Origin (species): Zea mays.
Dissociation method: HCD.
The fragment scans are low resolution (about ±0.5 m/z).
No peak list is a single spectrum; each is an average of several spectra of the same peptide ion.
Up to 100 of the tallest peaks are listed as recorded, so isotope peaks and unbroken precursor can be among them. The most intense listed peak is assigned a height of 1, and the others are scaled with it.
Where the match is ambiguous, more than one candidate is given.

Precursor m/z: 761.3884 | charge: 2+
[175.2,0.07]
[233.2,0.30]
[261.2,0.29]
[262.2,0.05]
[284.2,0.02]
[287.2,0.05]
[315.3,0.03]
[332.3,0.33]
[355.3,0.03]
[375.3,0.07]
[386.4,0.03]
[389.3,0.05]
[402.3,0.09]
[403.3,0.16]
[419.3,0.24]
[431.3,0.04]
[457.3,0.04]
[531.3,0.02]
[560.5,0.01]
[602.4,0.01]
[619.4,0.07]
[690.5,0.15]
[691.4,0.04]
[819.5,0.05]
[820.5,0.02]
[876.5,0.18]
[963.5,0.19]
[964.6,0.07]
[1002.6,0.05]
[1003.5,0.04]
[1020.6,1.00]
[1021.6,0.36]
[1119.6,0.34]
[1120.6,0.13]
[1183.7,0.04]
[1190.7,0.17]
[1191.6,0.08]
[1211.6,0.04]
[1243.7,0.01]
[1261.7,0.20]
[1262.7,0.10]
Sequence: FLAAVGSGEAAEPFR
Assignment confidence: 99%
Modifications: none; Theoretical neutral mass: 1520.7623 Da; Explained intensity: 93%; Order taken from the database: F1-L2, A11-E12, P13-F14
Peak identities: 175.2 y1; 419.3 y3; 619.4 y5; 690.5 y6; 819.5 y7; 876.5 y8; 963.5 y9; 1020.6 y10; 1119.6 y11; 1190.7 y12; 1261.7 y13; 261.2 b2; 332.3 b3; 403.3 b4; 402.3 y3-NH3; 602.4 y5-NH3; 1002.6 y10-H2O; 1243.7 y13-H2O; 315.3 b3-NH3; 386.4 b4-NH3; 1183.7 b13-NH3; 233.2 a2; 375.3 a4; 691.4 y6 isotope; 820.5 y7 isotope; 964.6 y9 isotope; 1021.6 y10 isotope; 1120.6 y11 isotope; 1191.6 y12 isotope; 1262.7 y13 isotope